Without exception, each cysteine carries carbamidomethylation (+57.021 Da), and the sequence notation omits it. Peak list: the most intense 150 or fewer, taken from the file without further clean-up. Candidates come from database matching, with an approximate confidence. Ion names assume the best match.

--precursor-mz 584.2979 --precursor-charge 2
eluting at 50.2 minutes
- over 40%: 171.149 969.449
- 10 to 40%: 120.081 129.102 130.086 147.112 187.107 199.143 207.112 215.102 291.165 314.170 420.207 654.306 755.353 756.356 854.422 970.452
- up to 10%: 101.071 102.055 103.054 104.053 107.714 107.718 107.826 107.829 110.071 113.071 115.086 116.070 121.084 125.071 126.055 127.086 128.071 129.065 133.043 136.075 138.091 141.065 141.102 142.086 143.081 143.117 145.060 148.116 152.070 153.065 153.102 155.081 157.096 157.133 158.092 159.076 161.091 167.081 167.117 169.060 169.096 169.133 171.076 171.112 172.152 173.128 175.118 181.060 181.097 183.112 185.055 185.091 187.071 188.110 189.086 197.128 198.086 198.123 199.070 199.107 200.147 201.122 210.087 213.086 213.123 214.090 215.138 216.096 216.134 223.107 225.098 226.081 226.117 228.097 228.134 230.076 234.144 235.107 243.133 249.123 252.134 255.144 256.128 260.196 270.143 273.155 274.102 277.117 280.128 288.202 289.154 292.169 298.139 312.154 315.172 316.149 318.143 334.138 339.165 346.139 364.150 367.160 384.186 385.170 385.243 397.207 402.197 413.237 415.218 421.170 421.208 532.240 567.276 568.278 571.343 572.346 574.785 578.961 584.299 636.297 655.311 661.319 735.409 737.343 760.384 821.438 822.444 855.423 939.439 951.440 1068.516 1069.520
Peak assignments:
* 147.11 = y1
* 234.14 = y2
* 291.17 = y3
* 420.21 = y4
* 567.28 = y5
* 654.31 = y6
* 755.35 = y7
* 854.42 = y8
* 969.45 = y9
* 1068.52 = y10
* 199.14 = b2
* 314.17 = b3
* 413.24 = b4
* 129.10 = y1-H2O
* 130.09 = y1-NH3
* 216.13 = y2-H2O
* 273.16 = y3-H2O
* 402.20 = y4-H2O
* 636.30 = y6-H2O
* 737.34 = y7-H2O
* 951.44 = y9-H2O
* 171.15 = a2
* 385.24 = a4
* 584.30 = p++
* 145.06 = internal GS
* 159.08 = internal EG-CO
* 161.09 = internal TS-CO
* 169.06 = internal EG-H2O
* 171.08 = internal TS-H2O
* 173.13 = internal VT-CO
* 183.11 = internal VT-H2O
* 187.07 = internal EG
* 187.11 = internal VD-CO
* 189.09 = internal TS
* 201.12 = internal VT
* 207.11 = internal SF-CO
* 215.10 = internal VD
* 235.11 = internal SF
* 249.12 = internal FE-CO
* 274.10 = internal EGS
* 277.12 = internal FE
* 298.14 = internal DVT-H2O
* 316.15 = internal DVT
* 334.14 = internal FEG
* 346.14 = internal SFE-H2O
* 364.15 = internal SFE
* 415.22 = internal VDVT
* 421.17 = internal SFEG
* 102.06 = E immonium
* 120.08 = F immonium
* 121.08 = F immonium M+1
* 148.12 = y1 M+1
* 172.15 = a2 M+1
* 188.11 = internal VD-CO M+1
* 200.15 = b2 M+1
* 292.17 = y3 M+1
* 315.17 = b3 M+1
* 421.21 = y4 M+1
* 568.28 = y5 M+1
* 655.31 = y6 M+1
* 756.36 = y7 M+1
* 855.42 = y8 M+1
* 970.45 = y9 M+1
* 1069.52 = y10 M+1
Likeliest peptide: VVDVTSFEGSK, 99%
Modifications: none
Calculated monoisotopic mass: 1166.5819 Da
Precursor mass error: -0.6 ppm
Intensity explained: 77%
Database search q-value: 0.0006
Termini: one end was not made by the enzyme

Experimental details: enzyme=trypsin. The peptide ions were fragmented by HCD; the mass spectrometer was Q Exactive.